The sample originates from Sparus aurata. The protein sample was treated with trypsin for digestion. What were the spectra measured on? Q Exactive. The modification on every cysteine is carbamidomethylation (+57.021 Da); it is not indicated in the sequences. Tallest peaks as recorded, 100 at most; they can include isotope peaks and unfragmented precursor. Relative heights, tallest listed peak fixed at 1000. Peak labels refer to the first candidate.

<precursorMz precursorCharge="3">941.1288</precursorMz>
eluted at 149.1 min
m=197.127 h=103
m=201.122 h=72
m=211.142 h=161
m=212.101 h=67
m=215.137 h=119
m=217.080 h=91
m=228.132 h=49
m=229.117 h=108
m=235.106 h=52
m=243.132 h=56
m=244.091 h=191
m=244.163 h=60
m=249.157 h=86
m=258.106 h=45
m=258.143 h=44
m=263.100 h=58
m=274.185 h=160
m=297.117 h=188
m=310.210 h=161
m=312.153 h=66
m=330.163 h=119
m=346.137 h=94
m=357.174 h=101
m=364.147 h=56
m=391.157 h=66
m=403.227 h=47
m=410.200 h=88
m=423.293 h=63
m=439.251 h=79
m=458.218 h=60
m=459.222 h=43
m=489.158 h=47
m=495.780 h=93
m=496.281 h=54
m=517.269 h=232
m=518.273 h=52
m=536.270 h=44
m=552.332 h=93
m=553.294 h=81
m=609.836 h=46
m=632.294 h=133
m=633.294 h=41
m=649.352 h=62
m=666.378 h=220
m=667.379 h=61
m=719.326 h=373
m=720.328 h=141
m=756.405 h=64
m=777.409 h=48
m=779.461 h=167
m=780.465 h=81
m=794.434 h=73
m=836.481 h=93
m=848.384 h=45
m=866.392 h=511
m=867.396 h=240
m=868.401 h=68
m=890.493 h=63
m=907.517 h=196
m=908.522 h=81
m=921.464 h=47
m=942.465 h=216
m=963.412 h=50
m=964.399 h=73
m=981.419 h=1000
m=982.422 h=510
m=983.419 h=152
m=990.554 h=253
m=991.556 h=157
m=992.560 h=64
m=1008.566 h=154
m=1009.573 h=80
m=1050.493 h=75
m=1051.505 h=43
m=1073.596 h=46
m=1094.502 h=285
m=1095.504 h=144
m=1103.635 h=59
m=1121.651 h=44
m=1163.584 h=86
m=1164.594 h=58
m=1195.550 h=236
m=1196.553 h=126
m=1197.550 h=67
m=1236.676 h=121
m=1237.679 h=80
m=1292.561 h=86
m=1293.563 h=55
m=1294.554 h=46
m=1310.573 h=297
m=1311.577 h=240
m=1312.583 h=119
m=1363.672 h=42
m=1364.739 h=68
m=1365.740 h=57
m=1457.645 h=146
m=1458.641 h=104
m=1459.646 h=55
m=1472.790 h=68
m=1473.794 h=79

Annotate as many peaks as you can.
y2	274.185
y3	403.227
y4	517.269
y5	632.294
y6	719.326
y7	866.392
y8	981.419
y9	1094.502
y10	1195.550
y11	1310.573
y12	1457.645
b2	211.142
b3	310.210
b4	423.293
b5	552.332
b6	666.378
b7	779.461
b8	836.481
b9	907.517
b10	1008.566
b11	1121.651
b12	1236.676
b13	1364.739
y7-H2O	848.384
y8-H2O	963.412
y8-NH3	964.399
y11-H2O	1292.561
b6-NH3	649.352
b9-NH3	890.493
b10-H2O	990.554
b11-H2O	1103.635
int(PV)	197.127
int(LD-CO)	201.122
int(TL)	215.137
int(DT)	217.080
int(NL)	228.132
int(LD)	229.117
int(FS)	235.106
int(LE)	243.132
int(EN)	244.091
int(FD)	263.100
int(TLD-H2O)	312.153
int(TLD)	330.163
int(FDT-H2O)	346.137
int(LEN)	357.174
int(FDT)	364.147
int(DQF)	391.157
int(PVLE)	439.251
int(TLDQ)	458.218
int(PVLEN)	553.294
y4 iso1	518.273
y5 iso1	633.294
b6 iso1	667.379
y6 iso1	720.328
b7 iso1	780.465
y7 iso1	867.396
y7 iso2	868.401
b9 iso1	908.522
y8 iso1	982.422
y8 iso2	983.419
b10-H2O iso1	991.556
b10-H2O iso2	992.560
b10 iso1	1009.573
y9 iso1	1095.504
y10 iso1	1196.553
y10 iso2	1197.550
b12 iso1	1237.679
y11-H2O iso1	1293.563
y11 iso1	1311.577
y11 iso2	1312.583
b13 iso1	1365.740
y12 iso1	1458.641
y12 iso2	1459.646

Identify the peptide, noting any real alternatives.
IPVLENLGATLDQFDTIDFSDNEVR
Estimated confidence: very likely, 90%

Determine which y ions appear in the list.
y2, y3, y4, y5, y6, y7, y8, y9, y10, y11 and y12.

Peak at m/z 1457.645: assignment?
The peak at m/z 1457.645 is y12: the last 12 residues (FDTIDFSDNEVR), charge 1+.